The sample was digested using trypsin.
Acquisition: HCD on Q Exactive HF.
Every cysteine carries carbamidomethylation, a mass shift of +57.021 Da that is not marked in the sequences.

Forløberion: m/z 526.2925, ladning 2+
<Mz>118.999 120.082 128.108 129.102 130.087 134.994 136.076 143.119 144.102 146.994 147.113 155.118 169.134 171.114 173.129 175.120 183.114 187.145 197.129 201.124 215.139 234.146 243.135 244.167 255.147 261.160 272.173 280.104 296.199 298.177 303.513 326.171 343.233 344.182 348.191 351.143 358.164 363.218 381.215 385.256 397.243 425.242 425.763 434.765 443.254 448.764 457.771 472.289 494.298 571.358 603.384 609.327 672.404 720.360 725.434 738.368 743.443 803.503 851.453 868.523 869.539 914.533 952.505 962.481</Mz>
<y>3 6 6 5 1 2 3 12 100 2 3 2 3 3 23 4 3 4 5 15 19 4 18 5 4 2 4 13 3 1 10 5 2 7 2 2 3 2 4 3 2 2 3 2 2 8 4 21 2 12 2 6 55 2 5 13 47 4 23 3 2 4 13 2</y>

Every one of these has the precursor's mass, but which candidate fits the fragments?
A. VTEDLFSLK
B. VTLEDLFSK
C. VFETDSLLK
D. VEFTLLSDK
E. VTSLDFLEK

B
b and y ions with a match: 5 for A, 10 for B, 2 for C, 2 for D and 5 for E.

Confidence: 90%
Fragment ions: {"120.08": "immonium F", "129.10": "y1-H2O", "130.09": "y1-NH3", "147.11": "y1", "173.13": "a2", "183.11": "b2-H2O", "201.12": "b2", "234.15": "y2", "296.20": "b3-H2O", "326.17": "internal-TLE-H2O", "344.18": "internal-TLE", "348.19": "internal-LFS", "358.16": "internal-LED", "381.22": "y3", "425.24": "b4-H2O", "443.25": "b4", "494.30": "y4", "609.33": "y5", "720.36": "y6-H2O", "738.37": "y6", "851.45": "y7", "952.51": "y8"}